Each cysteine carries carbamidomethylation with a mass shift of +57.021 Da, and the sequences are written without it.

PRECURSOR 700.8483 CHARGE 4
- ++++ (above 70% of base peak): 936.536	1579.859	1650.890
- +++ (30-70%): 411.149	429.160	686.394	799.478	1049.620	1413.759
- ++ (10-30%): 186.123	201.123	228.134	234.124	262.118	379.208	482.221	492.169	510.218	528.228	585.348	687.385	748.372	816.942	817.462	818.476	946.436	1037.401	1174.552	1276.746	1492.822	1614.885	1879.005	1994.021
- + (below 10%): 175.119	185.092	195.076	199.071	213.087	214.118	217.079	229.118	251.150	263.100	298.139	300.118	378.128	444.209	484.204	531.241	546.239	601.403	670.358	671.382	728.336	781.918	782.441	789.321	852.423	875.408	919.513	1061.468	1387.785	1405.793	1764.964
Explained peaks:
186.123: internal VN-CO
201.123: internal TV
213.087: b2-H2O
214.118: internal VN
228.134: internal NL
229.118: internal DI
234.124: internal NF-CO
251.150: internal LH
262.118: internal NF
263.100: internal FD
378.128: internal FDD
429.160: b4-H2O
444.209: internal SENL
492.169: internal NFDD
528.228: b5-H2O
546.239: b5
585.348: y5
686.394: y6
781.918: y14-NH3(2+)
799.478: y7
816.942: y15-H2O(2+)
919.513: y8-NH3
936.536: y8
1037.401: b9
1049.620: y9
1276.746: y11
1387.785: y12-H2O
1405.793: y12
1492.822: y13
1579.859: y14
1650.890: y15
1879.005: y17
1994.021: y18
Suggested sequence: ETDTVNFDDIASSENLLHLTANRPK
Match probability: 0.99
Modified residues: none; Calculated monoisotopic mass: 2799.3675 Da; Precursor error: -1.2 ppm; Share of listed intensity explained: 67%

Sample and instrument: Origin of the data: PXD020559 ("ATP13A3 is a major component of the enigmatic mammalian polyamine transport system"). Organism(s): Cricetulus griseus. The sample: strain: CHO cells; material: cells; extract: membrane fraction. Proteins were digested with trypsin. The data come from Q Exactive HF. Charge deconvolution was applied to those fragments whose charge was readable.